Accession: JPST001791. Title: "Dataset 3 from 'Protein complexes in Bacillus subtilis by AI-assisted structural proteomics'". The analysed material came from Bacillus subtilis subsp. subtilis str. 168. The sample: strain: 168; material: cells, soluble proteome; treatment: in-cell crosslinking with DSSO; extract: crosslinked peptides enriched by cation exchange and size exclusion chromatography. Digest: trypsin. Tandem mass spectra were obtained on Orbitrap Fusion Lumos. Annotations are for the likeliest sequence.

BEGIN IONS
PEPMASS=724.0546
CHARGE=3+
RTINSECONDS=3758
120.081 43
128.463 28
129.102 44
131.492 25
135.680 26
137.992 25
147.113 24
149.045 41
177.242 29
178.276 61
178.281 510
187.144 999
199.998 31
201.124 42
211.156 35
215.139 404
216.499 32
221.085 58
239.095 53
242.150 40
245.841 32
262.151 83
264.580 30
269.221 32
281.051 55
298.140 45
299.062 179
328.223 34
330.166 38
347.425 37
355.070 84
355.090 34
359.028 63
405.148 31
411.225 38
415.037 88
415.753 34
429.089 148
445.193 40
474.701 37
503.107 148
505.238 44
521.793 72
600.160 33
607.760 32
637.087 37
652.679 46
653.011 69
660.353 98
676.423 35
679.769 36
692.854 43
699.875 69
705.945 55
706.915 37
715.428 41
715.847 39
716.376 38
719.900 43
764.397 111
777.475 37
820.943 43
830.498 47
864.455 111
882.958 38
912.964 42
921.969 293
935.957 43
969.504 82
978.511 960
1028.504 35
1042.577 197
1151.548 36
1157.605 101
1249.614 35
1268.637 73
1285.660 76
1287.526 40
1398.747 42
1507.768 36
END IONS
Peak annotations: {"147.113": "y1", "830.498": "y7", "415.753": "y7^2", "1042.577": "y9", "521.793": "y9^2", "1157.605": "y10", "1285.660": "y11", "1398.747": "y12", "699.875": "y12^2", "764.397": "y13^2", "820.943": "y14^2", "864.455": "y15^2", "921.969": "y16^2", "978.511": "y17^2", "652.679": "y17^3", "215.139": "b2", "328.223": "b3", "129.102": "y1-H2O", "1268.637": "y11-NH3", "912.964": "y16-H2O^2", "969.504": "y17-H2O^2", "187.144": "a2", "201.124": "internal SL", "242.150": "internal IQ", "330.166": "internal SLE", "445.193": "internal DSLE", "653.011": "y17^3 M+1"}
Call: TILDSLEIQDPDLAEEIKK [99%]
Formula: C95H160N22O35; Share of listed intensity explained: 57%; Cleavages seen: 11 of 18; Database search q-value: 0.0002; Organism: Bacillus subtilis; Neutral mass: 2169.142 Da; Order not shown by the fragments: T1-I2, P11-D12, L13-K18